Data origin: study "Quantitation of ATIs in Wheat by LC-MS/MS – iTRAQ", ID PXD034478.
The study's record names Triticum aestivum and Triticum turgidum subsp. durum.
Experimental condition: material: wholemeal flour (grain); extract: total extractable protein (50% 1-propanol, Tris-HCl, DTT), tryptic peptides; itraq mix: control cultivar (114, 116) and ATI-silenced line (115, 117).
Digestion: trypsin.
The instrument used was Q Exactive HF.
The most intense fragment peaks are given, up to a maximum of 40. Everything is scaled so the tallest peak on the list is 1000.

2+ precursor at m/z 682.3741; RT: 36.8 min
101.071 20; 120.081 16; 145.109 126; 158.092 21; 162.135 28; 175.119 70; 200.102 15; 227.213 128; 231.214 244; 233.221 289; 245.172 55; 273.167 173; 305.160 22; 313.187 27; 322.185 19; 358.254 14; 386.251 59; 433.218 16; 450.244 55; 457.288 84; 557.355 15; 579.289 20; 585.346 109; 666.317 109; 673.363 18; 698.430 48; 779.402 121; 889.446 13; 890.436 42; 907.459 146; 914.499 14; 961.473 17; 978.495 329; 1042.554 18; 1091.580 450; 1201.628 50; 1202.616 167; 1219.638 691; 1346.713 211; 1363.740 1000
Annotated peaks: 175.119 is y1, 322.185 is y2, 450.244 is y3, 579.289 is y4, 666.317 is y5, 779.402 is y6, 907.459 is y7, 978.495 is y8, 1091.580 is y9, 273.167 is b1, 386.251 is b2, 457.288 is b3, 585.346 is b4, 698.430 is b5, 914.499 is b7, 1042.554 is b8, 158.092 is y1-NH3, 305.160 is y2-NH3, 433.218 is y3-NH3, 889.446 is y7-H2O, 890.436 is y7-NH3, 961.473 is y8-NH3, 245.172 is a1, 358.254 is a2, 673.363 is precursor-H2O++, 1363.740 is precursor, 200.102 is int AQ, 313.187 is int LAQ, 101.071 is immonium Q, 120.081 is immonium F, 145.109 is tag ion
Leading candidate: [iTRAQ4plex]-QLAQISEQFR, probability 99%
Precursor mass error: -3.0 ppm | Taxon: Triticum aestivum | Stretches of unproven order: none